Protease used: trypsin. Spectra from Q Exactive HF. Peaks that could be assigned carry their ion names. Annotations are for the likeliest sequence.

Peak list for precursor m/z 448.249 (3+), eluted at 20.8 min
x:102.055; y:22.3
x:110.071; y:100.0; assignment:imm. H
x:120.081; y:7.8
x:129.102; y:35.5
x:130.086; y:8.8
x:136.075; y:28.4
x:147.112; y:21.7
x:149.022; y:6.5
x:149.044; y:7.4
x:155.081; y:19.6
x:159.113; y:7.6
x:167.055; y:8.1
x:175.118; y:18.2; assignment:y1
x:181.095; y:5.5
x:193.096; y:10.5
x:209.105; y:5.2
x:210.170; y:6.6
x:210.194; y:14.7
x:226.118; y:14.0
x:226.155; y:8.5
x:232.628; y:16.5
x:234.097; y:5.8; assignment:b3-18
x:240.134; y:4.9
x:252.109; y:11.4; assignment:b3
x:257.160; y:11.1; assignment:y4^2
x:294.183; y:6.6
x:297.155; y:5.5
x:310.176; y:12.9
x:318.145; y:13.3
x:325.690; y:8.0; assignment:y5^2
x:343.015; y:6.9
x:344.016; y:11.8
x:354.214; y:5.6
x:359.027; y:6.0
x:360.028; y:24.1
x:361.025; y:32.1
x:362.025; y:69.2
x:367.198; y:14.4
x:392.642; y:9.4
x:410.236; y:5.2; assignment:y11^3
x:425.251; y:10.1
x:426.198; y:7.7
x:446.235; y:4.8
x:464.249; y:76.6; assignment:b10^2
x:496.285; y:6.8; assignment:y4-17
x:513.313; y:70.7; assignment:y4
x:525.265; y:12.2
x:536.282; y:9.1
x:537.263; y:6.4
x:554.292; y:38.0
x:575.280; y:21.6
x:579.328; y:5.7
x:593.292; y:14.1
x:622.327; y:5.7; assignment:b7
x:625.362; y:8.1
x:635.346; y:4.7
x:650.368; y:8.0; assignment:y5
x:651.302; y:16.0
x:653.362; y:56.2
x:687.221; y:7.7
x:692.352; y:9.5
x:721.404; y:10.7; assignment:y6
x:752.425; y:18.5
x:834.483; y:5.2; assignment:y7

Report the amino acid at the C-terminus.
Arginine, i.e. R.

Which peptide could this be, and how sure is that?
GGHASVLAHPQLR
Match confidence: firm
Likely also present: KPQAEVVEPGYK (3+, m/z 448.91): y1 147.112, b2 226.155, y2 310.176, b3 354.214, y3 367.198, b4 425.251, b5 554.292, y5 593.292, b6 653.362, b7 752.425